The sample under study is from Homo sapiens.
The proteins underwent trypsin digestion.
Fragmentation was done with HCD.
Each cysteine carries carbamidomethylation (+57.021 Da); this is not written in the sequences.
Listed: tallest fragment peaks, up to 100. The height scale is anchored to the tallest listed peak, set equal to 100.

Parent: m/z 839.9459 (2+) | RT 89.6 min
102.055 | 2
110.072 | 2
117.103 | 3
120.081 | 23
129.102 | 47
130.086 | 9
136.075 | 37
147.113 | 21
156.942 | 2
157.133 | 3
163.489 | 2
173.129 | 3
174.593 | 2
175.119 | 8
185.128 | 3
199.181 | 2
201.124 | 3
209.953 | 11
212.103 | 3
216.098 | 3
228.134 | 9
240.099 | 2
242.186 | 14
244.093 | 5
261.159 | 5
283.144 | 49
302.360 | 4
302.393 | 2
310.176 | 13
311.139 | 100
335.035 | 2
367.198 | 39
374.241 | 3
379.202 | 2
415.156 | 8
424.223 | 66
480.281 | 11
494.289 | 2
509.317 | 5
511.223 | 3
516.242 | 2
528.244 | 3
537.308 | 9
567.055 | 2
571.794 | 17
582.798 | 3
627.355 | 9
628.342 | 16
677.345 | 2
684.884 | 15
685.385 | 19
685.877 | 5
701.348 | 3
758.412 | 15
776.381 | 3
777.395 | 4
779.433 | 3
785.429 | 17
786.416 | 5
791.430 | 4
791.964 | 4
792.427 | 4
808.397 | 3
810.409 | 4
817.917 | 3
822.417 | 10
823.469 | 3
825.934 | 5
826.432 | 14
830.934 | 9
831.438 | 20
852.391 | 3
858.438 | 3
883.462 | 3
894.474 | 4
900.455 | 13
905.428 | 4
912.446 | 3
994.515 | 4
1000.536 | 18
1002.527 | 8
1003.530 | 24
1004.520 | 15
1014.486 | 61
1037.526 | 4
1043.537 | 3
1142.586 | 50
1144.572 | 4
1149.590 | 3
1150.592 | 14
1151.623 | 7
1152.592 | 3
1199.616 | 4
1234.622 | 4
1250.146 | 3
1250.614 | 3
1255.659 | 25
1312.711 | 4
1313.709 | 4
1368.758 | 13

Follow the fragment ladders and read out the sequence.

The precursor at m/z 839.9459, charge 2+, has a neutral mass of 1677.877 Da.

From the C-terminus, the y series, with water plus one proton (19.018) as its origin:
y1 147.113: +128.095 = K
y2 310.176: +163.063 = Y
y3 367.198: +57.022 = G
y4 480.281: +113.083 = L/I
y5 627.355: +147.074 = F
y7 785.429: +158.074 = possibly A + S, or G + T (order not shown)
y8 900.455: +115.026 = D
y9 1014.486: +114.031 = N
y10 1142.586: +128.100 = K
y11 1255.659: +113.073 = L/I
y12 1368.758: +113.099 = L/I
Remaining mass between the last y ion and MH+: 310.13 = possibly F + Y (order not shown)

b ions read from the N-terminal end; the starting point is a proton (1.007):
b2 311.139: +310.132 = possibly F + Y (order not shown)
b3 424.223: +113.084 = L/I
b4 537.308: +113.085 = L/I
b6 779.433: +242.125 = possibly E + L/I, or K + N (order not shown)
b7 894.474: +115.041 = D
b 1199.616: +305.142 = a gap, not read here
b 1312.711: +113.095 = L/I
From the end of the b ladder to the whole peptide (MH+, less water): 348.16 = a gap, not read here

Reading, N- to C-terminus: [310.132]LLKND[158.074]FLGYK (unresolved stretches are given as masses). Any L could be I.

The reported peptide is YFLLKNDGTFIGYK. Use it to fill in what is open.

310.132: YF, 310.132 by calculation
158.074: GT, 158.069 by calculation
Calculated mass 1677.877 Da; observed 1677.877 Da.

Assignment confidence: firm
Interpreted peaks: immonium F 120.08 | y1-H2O 129.10 | y1-NH3 130.09 | immonium Y 136.08 | y1 147.11 | int LK 242.19 | int FL 261.16 | a2 283.14 | y2 310.18 | b2 311.14 | y3 367.20 | int FLL 374.24 | b3 424.22 | y4 480.28 | a4 509.32 | b4 537.31 | y10²⁺ 571.79 | y5 627.36 | y11²⁺ 628.34 | y12²⁺ 684.88 | y12²⁺+i 685.39 | y13²⁺ 758.41 | b6 779.43 | y7 785.43 | prec-H2O²⁺ 830.93 | prec-NH3²⁺ 831.44 | b7 894.47 | y8 900.46 | y9 1014.49 | y10 1142.59 | b10 1199.62 | y11 1255.66 | b11 1312.71 | b11+i 1313.71 | y12 1368.76